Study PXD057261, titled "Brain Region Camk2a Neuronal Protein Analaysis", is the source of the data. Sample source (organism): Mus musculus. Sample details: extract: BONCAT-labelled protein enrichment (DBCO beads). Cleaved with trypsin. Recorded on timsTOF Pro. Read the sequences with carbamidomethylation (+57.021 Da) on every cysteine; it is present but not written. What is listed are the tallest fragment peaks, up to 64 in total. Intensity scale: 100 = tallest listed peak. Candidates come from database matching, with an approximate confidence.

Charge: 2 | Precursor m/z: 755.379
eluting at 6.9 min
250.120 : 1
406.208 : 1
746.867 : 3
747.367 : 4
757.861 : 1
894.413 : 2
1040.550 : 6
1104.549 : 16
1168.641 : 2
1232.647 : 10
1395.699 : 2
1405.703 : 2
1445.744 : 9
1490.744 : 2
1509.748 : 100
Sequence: NYKPIM[Oxidation]QTTGNAR 90%
Molecular formula: C63H104N20O21S | Monoisotopic mass: 1508.7406 Da | Matched intensity: 92% | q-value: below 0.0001 | Protein match: Neutral cholesterol ester hydrolase 1 (Nceh1, Q8BLF1) | Residues: 299-311 | Protein's organism: Mus musculus | Measured neutral mass: 1508.743 Da | Residues whose order the peaks leave open: P4-I5, Q7-R13
Fragment annotation: 250.120 -> a2; 406.208 -> b3; 746.867 -> parent-17^2; 747.367 -> y7; 894.413 -> y8; 1040.550 -> y10-64; 1104.549 -> y10; 1168.641 -> y11-64; 1232.647 -> y11; 1395.699 -> y12; 1509.748 -> parent